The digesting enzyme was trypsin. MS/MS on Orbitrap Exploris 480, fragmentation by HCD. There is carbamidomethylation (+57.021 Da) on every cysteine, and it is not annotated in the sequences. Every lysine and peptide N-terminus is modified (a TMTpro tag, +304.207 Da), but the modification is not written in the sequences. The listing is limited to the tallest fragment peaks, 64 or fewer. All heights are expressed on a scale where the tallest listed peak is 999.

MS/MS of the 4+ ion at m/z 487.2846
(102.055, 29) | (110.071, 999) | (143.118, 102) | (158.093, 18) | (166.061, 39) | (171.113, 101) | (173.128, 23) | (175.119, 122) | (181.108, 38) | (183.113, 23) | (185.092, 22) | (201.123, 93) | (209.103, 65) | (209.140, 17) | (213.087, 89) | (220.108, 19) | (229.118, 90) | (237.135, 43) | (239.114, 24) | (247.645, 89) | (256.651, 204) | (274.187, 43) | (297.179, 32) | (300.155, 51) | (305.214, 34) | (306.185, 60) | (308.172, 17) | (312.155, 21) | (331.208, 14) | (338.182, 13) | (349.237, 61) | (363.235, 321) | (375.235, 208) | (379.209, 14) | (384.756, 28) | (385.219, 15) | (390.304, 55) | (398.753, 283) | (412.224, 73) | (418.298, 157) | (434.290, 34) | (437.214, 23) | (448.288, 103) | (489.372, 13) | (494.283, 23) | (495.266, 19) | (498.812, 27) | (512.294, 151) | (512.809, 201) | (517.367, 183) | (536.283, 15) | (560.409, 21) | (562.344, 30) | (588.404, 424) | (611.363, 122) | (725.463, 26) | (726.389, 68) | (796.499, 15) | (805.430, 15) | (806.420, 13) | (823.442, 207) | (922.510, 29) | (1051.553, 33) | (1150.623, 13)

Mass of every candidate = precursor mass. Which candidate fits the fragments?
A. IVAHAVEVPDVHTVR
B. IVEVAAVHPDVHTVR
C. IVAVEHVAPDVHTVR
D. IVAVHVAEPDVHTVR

IVAHAVEVPDVHTVR (A).

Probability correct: 99%
Marked peaks: 102.055 imm. E, 110.071 imm. H, 143.118 int(VA-CO), 158.093 y1-NH3, 171.113 int(VA), 173.128 int(TV-CO), 175.119 y1, 181.108 int(AH-CO), 183.113 int(TV-H2O), 185.092 int(PD-CO), 201.123 int(TV), 209.103 int(AH), 209.140 int(VH-CO), 213.087 int(PD), 229.118 int(VE), 237.135 int(VH), 239.114 int(HT), 247.645 y4-H2O++, 256.651 y4++, 274.187 y2, 297.179 y5-H2O++, 300.155 int(AVE), 305.214 tag ion, 306.185 y5++, 308.172 y8+++, 312.155 int(VPD), 338.182 int(VHT), 363.235 b4++, 375.235 y3, 379.209 int(VAHA), 390.304 a1, 398.753 b5++, 412.224 y7++, 418.298 b1, 437.214 int(HAVE), 448.288 b6++, 489.372 a2, 494.283 y4-H2O, 495.266 y4-NH3, 512.294 y4, 512.809 b7++, 517.367 b2, 560.409 a3, 562.344 b8++, 588.404 b3, 611.363 y5, 725.463 b4, 726.389 y6, 796.499 b5, 805.430 y7-H2O, 806.420 y7-NH3, 823.442 y7, 922.510 y8, 1051.553 y9, 1150.623 y10